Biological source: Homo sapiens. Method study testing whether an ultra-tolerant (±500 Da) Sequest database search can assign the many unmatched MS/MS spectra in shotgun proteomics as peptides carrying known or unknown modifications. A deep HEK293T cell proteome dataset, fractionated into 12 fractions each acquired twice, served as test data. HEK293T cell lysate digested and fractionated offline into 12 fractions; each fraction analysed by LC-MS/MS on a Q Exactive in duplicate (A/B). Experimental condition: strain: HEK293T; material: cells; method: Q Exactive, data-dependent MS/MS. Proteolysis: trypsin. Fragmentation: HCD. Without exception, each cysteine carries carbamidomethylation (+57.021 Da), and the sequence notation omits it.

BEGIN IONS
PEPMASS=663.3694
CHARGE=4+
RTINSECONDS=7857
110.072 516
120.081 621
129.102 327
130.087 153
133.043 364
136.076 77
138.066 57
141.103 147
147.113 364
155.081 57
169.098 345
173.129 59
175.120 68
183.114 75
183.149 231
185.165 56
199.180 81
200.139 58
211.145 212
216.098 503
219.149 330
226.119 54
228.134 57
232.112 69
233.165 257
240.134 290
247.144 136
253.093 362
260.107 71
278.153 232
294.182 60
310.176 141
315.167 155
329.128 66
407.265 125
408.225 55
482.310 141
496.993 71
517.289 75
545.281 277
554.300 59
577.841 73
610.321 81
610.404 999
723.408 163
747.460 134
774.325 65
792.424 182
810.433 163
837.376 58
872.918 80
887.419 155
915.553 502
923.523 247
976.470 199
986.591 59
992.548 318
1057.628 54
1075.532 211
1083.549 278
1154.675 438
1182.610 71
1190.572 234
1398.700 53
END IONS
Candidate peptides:
1) LPPVGSTASLCVSQVPAAPAHPPLRK (confidence 98%)
Theoretical neutral mass: 2649.4425 Da; Mass error: +2.3 ppm; Matched intensity: 63%; Measured neutral mass: 2649.448 Da; Order not shown by the fragments: L1-P2, P3-V4, G5-A8, S13-V15, P19-A20, P22-R25
Fragment matches:
* 110.072 = H immonium
* 129.102 = y1-H2O
* 130.087 = y1-NH3
* 133.043 = C(cam) immonium
* 141.103 = internal PA-CO
* 147.113 = y1
* 169.098 = internal PA
* 183.149 = a2
* 200.139 = y3-NH3^2
* 211.145 = b2
* 216.098 = internal SQ
* 228.134 = internal QV
* 232.112 = internal CV-CO
* 240.134 = internal PAA
* 260.107 = internal CV
* 294.182 = internal PPV
* 315.167 = internal VSQ
* 407.265 = b4
* 408.225 = internal PAAPA
* 545.281 = internal PAAPAH
* 577.841 = y11^2
* 610.404 = y5
* 723.408 = b8
* 747.460 = y6
* 792.424 = b9-H2O
* 810.433 = b9
* 915.553 = y8
* 923.523 = b10
* 986.591 = y9
* 1057.628 = y10
* 1083.549 = b11
* 1154.675 = y11
* 1182.610 = b12